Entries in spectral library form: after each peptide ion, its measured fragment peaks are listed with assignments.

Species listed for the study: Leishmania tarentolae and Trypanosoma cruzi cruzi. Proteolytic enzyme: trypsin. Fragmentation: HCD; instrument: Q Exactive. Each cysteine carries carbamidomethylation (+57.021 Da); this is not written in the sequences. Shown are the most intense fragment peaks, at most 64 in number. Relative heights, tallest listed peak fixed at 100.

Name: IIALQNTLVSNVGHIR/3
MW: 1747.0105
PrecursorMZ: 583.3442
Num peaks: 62
121.787 3
123.988 4
129.102 23
130.065 7
136.076 14
147.113 5
152.094 3
157.134 23 int(IA-CO)
159.091 9
160.043 4
160.166 3
167.020 8
173.129 3
175.119 17 y1
176.020 8
178.053 21
185.129 15 int(IA)
186.124 3
187.042 7
187.143 4
193.109 18
194.030 4
199.181 100 a2
210.026 84
212.041 6
219.081 5
226.082 4
227.176 45 b2
232.006 4
241.112 14
241.997 18
242.150 8 int(LQ)
243.109 7 int(QN)
269.106 43
285.134 4
288.204 8 y2
298.179 6
298.212 21 b3
311.172 4
313.186 7 int(ALQ)
333.199 4
336.993 5
356.138 11
407.961 3
411.149 4
422.202 4
425.262 6 y3
452.224 4
457.239 4 int(LQNT)
482.285 19 y4
493.244 5
518.258 4
538.244 4
555.270 12
565.253 8
581.360 6 y5
695.399 9 y6
782.428 50 y7
881.496 34 y8
994.581 15 y9
1095.632 10 y10
1209.669 14 y11
P(correct): 0.99

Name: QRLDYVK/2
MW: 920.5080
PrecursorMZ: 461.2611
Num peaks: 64
68.274 7
70.066 5
72.082 100 imm. V
73.044 1
73.048 4
75.146 2
75.150 3
84.045 3 imm. Q-NH3
84.081 47 imm. K-NH3
86.097 10 imm. L/I
87.056 1
91.058 9
97.677 6
101.071 3 a1
101.108 2 imm. K
110.072 8
129.103 49 y1-H2O
129.112 2 imm. R
130.087 60 y1-NH3
136.076 34 imm. Y
147.101 2
147.113 84 y1
147.122 2
147.125 2
149.045 2
167.056 6
175.119 3
225.043 2
235.144 4 int(YV-CO)
237.124 2
246.181 12 y2
251.114 1
257.142 1 b4(2+)
263.140 1 int(YV)
268.140 4 b2-NH3
279.097 2 int(DY)
285.167 4 b2
324.677 4
341.018 5
359.029 48
359.074 3
409.244 11 y3
429.089 17
441.294 2
443.748 1
452.258 3 p-H2O(2+)
452.753 4 p-NH3(2+)
456.229 1
495.268 3 b4-H2O
496.250 5 b4-NH3
513.279 56 b4
615.713 1
637.354 2 y5
648.345 3 a5
659.317 4 b5-NH3
675.361 2
676.343 55 b5
729.411 2
730.392 2
747.416 17 a6
758.387 3 b6-NH3
775.411 16 b6
792.436 2
793.423 2
P(correct): 0.95